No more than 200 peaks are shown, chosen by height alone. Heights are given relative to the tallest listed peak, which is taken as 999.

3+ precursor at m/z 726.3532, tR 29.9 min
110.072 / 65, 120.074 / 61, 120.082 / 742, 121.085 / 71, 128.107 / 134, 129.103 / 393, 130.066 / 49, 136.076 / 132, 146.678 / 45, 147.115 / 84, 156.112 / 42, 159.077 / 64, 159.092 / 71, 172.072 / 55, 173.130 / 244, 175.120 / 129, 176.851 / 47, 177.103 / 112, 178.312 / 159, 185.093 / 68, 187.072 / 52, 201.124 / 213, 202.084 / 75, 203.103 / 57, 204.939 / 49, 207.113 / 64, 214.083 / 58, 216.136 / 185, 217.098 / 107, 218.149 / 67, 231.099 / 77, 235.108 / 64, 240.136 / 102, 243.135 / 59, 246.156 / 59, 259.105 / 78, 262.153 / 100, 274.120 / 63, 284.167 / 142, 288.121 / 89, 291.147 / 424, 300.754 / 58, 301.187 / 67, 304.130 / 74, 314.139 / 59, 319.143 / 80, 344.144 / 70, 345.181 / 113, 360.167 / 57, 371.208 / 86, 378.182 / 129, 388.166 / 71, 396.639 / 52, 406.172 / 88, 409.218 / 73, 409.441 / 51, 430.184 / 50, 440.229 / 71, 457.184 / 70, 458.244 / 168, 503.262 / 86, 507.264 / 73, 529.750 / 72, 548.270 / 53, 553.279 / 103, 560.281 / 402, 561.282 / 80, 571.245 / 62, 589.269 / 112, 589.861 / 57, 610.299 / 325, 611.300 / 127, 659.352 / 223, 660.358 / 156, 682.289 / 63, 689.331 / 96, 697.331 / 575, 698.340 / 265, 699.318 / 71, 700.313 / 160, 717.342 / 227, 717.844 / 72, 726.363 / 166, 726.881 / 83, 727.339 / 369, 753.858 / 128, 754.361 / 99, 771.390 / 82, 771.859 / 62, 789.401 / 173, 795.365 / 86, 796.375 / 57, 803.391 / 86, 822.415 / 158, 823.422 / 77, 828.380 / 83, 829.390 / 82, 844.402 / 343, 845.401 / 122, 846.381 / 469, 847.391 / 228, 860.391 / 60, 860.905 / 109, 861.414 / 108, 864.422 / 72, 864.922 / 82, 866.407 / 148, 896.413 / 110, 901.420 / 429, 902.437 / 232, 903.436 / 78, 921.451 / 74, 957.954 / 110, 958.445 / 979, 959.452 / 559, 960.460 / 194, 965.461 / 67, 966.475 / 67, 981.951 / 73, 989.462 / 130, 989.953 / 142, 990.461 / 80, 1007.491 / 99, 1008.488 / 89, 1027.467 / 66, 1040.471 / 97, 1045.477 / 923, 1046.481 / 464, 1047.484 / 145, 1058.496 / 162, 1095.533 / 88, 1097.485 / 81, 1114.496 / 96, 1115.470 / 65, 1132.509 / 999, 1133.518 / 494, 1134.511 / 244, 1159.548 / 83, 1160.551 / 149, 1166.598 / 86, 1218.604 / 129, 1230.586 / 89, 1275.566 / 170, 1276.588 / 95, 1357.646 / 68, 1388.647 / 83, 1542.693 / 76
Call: SKELTTEIDSNIEQMSSHK (confidence 0.99)
Elemental formula: C89H149N25O36S
Cleavages seen: 14 of 18
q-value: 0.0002
Protein: Keratin, type I cytoskeletal 10 (Krt10, P02535)
Location: 342-360
Precursor neutral mass: 2176.038 Da
Residues the ladder does not order: S1-K2, T5-E7, S10-N11
Fragment ions:
- 147.115: y1+
- 284.167: y2+
- 371.208: y3+
- 458.244: y4+
- 589.269: y5+
- 717.342: y6+
- 846.381: y7+
- 1160.551: y10+
- 1275.566: y11+
- 1388.647: y12+
- 860.391: y15++
- 216.136: b2+
- 345.181: b3+
- 789.401: b7+
- 1218.604: b11+
- 129.103: y1-H2O+
- 177.103: y3-H2O++
- 440.229: y4-H2O+
- 699.318: y6-H2O+
- 700.313: y6-NH3+
- 828.380: y7-H2O+
- 771.390: b7-H2O+
- 110.072: H immonium
- 829.390: y7-H2O+ 13C
- 847.391: y7+ 13C

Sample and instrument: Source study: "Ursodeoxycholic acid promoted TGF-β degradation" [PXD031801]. Organism of origin: Mus musculus. The sample was digested using trypsin. MS/MS on Orbitrap Fusion Lumos, fragmentation by HCD.